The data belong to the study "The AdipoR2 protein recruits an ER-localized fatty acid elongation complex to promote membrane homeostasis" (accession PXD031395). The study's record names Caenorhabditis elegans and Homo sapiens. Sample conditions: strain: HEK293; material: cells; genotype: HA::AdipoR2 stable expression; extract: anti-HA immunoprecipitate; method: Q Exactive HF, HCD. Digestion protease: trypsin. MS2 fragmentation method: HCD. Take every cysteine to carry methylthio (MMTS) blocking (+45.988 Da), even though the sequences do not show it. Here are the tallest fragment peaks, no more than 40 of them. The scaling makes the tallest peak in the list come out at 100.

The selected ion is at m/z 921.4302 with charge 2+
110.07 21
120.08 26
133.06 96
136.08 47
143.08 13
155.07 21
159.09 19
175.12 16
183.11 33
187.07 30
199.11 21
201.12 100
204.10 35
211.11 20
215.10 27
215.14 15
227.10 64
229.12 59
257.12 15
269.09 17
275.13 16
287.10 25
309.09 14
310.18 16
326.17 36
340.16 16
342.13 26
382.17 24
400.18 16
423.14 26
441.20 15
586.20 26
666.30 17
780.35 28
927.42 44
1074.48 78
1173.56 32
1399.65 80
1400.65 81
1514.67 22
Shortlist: {"EVVDPEVFFNATGCLR": 0.99}
Mods: only the fixed ones; Molecular formula: C81H124N20O25S2; Theoretical neutral mass: 1840.8488 Da; Error: -1.6 ppm; Matched intensity: 61%; Bonds covered: 9 of 15; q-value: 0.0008; Protein match: Plakophilin-1 (PKP1, Q13835); Protein positions: 396-411; Taxon: Homo sapiens
Identified fragments: 120.08 immonium F, 175.12 y1, 199.11 PE-CO internal, 201.12 a2, 211.11 b2-H2O, 215.10 VD internal, 227.10 PE internal, 229.12 b2, 310.18 b3-H2O, 326.17 PEV internal, 342.13 DPE internal, 441.20 VDPE internal, 666.30 y6, 780.35 y7, 927.42 y8, 1074.48 y9, 1173.56 y10, 1399.65 y12, 1400.65 y12 isotope, 1514.67 y13